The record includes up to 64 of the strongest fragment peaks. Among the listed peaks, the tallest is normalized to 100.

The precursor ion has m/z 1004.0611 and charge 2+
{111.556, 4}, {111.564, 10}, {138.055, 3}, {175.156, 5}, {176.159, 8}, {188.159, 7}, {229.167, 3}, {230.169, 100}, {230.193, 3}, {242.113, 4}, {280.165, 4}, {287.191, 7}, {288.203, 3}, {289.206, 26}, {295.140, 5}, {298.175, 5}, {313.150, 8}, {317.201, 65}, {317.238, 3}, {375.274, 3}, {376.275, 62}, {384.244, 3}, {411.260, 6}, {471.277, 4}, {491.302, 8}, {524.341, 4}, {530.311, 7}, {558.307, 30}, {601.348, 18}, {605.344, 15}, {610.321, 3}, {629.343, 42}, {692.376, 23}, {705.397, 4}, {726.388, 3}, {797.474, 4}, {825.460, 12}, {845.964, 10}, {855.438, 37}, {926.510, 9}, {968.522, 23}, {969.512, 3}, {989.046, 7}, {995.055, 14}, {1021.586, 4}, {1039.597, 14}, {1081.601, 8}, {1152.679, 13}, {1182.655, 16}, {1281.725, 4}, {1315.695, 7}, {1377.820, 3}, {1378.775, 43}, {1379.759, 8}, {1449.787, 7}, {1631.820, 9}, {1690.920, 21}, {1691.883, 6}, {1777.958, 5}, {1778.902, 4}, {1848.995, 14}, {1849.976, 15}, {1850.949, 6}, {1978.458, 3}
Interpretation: (tmt)-SPGSAPVTLIYSNDK(tmt) (99%)
Formula: C84[13C]8H149N19[15N]2O28 | Matched intensity: 79% | Bonds covered: 13 of 14 | Order not shown by the fragments: P2-G3
Annotation: cleaved tag = 230.169, b1 = 317.201, y1 = 376.275, y10 = 1378.775, b5 = 629.343, y5 = 855.438, b4 = 558.307, a1 = 289.206, y6 = 968.522, y4 = 692.376, y14 = 1690.920, a5 = 601.348, y8 = 1182.655, y3 = 605.344, b9 = 1039.597, precursor-H2O++ = 995.055, b10 = 1152.679, b7 = 825.460, y14++ = 845.964, b8 = 926.510, y7 = 1081.601, int(PGSA) = 313.150, y2 = 491.302, a4 = 530.311, int(PVTL) = 411.260, int(PVT) = 298.175, int(PVT-H2O) = 280.165, a7 = 797.474, b3 = 471.277, int(PVTLI) = 524.341, b9-H2O = 1021.586, y9 = 1281.725, int(PGS) = 242.113

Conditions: The sample originates from Gallus gallus. Conditions of this sample: strain: specific-pathogen-free chicken; material: bursa of Fabricius; fraction: 5. Protease used: trypsin. These are HCD spectra acquired on Q Exactive Plus.